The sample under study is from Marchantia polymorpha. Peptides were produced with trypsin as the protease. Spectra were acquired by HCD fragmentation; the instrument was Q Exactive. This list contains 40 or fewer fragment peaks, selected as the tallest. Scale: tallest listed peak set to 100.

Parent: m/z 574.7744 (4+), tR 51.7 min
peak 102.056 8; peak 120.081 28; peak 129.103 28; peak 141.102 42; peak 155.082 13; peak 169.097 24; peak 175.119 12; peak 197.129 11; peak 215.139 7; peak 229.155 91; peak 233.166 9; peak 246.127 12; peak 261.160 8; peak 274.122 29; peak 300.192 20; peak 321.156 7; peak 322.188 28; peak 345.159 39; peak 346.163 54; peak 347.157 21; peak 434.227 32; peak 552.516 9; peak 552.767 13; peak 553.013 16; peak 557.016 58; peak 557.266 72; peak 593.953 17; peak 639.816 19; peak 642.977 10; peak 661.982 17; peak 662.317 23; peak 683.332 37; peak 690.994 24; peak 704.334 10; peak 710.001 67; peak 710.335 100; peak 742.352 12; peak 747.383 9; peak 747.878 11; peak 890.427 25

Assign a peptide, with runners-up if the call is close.
APGSGFGGGDKSGAPGEYRPEFR, very strong

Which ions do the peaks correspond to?
710.335 y21+++ isotope; 557.266 y22++++ isotope; 710.001 y21+++; 557.016 y22++++; 141.102 a2; 683.332 y12++; 434.227 y6++; 120.081 imm(F); 322.188 y2; 890.427 y17++; 169.097 b2; 690.994 y20+++; 662.317 y19+++ isotope; 639.816 y11++; 593.953 y17+++; 661.982 y19+++; 742.352 y22+++; 175.119 y1; 642.977 y18+++; 747.383 y13++; 102.056 imm(E)